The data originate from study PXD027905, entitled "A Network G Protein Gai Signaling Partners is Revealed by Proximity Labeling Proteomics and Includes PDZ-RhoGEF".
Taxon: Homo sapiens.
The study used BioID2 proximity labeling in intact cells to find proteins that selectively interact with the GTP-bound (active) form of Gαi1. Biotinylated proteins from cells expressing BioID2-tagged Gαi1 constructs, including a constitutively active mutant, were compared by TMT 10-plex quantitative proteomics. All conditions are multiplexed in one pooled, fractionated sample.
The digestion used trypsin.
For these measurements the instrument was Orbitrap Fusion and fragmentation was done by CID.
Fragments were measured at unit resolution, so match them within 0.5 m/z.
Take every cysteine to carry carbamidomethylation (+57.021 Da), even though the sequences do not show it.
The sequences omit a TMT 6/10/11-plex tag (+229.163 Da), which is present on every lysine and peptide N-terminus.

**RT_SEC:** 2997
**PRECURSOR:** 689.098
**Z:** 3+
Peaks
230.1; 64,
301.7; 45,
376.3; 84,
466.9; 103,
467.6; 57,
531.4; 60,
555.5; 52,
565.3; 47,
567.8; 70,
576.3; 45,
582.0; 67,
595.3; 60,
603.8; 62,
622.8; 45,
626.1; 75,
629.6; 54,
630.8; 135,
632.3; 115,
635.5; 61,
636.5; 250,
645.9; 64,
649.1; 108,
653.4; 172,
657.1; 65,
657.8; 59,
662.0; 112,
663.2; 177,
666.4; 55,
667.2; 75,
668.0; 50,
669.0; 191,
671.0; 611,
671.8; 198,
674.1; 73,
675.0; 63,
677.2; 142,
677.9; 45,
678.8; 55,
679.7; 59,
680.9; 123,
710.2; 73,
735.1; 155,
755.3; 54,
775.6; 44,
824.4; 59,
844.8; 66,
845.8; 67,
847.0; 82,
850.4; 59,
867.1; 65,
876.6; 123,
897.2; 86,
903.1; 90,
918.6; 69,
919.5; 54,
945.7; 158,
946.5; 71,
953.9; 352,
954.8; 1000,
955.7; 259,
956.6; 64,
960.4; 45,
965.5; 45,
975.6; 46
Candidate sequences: {"KQSTTEAQKK": "probable, 90%"}
Modified residues: only the fixed ones | Elemental formula: C79[13C]16H165N19[15N]4O26 | Calculated monoisotopic mass: 2064.2714 Da | Protein match: Nuclear mitotic apparatus protein 1 (NUMA1, Q14980) | Observed mass: 2064.272 Da
Annotation: y1 = 376.3, y4^2 = 466.9, y5^2 = 531.4, y6^2 = 582.0, y7^2 = 632.3, b9^2 = 845.8